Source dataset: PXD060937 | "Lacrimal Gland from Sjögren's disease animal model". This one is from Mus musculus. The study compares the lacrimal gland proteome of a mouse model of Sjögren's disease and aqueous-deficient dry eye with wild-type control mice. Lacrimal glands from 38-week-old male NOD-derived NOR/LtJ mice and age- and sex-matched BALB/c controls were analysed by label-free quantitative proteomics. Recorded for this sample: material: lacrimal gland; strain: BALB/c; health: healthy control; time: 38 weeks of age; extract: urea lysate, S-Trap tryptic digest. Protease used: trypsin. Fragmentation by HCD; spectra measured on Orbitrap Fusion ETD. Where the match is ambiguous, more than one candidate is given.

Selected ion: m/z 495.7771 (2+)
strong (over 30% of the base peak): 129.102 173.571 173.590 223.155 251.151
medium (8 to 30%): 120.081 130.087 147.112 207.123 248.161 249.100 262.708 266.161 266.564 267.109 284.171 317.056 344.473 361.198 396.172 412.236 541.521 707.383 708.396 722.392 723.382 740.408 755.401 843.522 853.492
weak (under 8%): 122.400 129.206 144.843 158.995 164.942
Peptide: HIQTVQHK
Assignment confidence: high
Could also be: none
Mods: none; Elemental formula: C43H71N15O12; Calculated mass: 989.5407 Da; Share of listed intensity explained: 49%; Cleavages seen: 5 of 7; Source protein: Long-chain specific acyl-CoA dehydrogenase, mitochondrial (Acadl, P51174); Taxon: Mus musculus; Precursor neutral mass: 989.540 Da; Peptide ends: one end was not made by the enzyme; Residues whose order the peaks leave open: Q3-V5
Annotated peaks: y1-H2O at 129.102, y1-NH3 at 130.087, y1 at 147.112, a2 at 223.155, b2 at 251.151, y2-H2O at 266.161, y2 at 284.171, b3-H2O at 361.198, y3 at 412.236, b6 at 707.383, y6-H2O at 722.392, y6-NH3 at 723.382, y6 at 740.408, y7 at 853.492